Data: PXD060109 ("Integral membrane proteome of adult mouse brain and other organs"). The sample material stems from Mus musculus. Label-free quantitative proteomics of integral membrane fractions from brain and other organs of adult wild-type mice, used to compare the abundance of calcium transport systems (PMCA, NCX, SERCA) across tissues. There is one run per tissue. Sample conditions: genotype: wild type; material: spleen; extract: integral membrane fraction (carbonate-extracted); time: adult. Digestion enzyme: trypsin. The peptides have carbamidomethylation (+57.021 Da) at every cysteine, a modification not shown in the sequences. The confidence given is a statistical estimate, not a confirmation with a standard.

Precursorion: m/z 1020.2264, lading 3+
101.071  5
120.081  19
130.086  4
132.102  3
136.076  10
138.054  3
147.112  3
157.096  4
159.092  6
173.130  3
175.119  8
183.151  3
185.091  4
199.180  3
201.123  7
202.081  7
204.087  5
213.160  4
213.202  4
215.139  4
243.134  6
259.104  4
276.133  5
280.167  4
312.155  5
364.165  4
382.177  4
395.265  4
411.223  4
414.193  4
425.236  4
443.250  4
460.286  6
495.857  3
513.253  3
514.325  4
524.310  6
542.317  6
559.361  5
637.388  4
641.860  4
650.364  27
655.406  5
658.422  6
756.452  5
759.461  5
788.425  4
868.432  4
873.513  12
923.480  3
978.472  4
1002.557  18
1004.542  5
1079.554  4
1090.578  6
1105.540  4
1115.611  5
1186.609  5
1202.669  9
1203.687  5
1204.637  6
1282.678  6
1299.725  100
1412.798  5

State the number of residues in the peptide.
The peptide has 29 residues.

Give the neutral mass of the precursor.
(m/z − 1.00728) × 3 = 3057.657 Da.

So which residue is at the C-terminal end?
Arginine (R).

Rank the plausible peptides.
#1 LESLVLTYVDAINSGALPSIENTVVTLAR, probability 0.99

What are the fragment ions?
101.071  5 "?"
120.081  19 "?"
130.086  4 "?"
132.102  3 "?"
136.076  10 "imm(Y)"
138.054  3 "?"
147.112  3 "?"
157.096  4 "int PS-CO"
159.092  6 "?"
173.130  3 "int SL-CO"
175.119  8 "y1+"
183.151  3 "?"
185.091  4 "int PS"
199.180  3 "?"
201.123  7 "int SL"
202.081  7 "int NS"
204.087  5 "?"
213.160  4 "int LV"
213.202  4 "?"
215.139  4 "a2+"
243.134  6 "b2+"
259.104  4 "int NSG"
276.133  5 "?"
280.167  4 "?"
312.155  5 "b3-H2O+"
364.165  4 "?"
382.177  4 "?"
395.265  4 "?"
411.223  4 "?"
414.193  4 "?"
425.236  4 "b4-H2O+"
443.250  4 "b4+"
460.286  6 "y4+"
495.857  3 "?"
513.253  3 "?"
514.325  4 "a5+"
524.310  6 "b5-H2O+"
542.317  6 "b5+"
559.361  5 "y5+"
637.388  4 "b6-H2O+"
641.860  4 "y12-NH3++"
650.364  27 "y12++"
655.406  5 "b6+"
658.422  6 "y6+"
756.452  5 "b7+"
759.461  5 "y7+"
788.425  4 "?"
868.432  4 "?"
873.513  12 "y8+"
923.480  3 "?"
978.472  4 "?"
1002.557  18 "y9+"
1004.542  5 "?"
1079.554  4 "?"
1090.578  6 "?"
1105.540  4 "?"
1115.611  5 "?"
1186.609  5 "?"
1202.669  9 "y11+"
1203.687  5 "?"
1204.637  6 "b11+"
1282.678  6 "?"
1299.725  100 "y12+"
1412.798  5 "y13+"

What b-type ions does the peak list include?
b2, b4, b5, b6, b7 and b11.

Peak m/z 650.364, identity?
The annotation at m/z 650.364 is y12++, which stands for the last 12 residues (PSIENTVVTLAR), charge 2+.

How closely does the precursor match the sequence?
The computed m/z is 1020.2272; the error is therefore -0.8 ppm.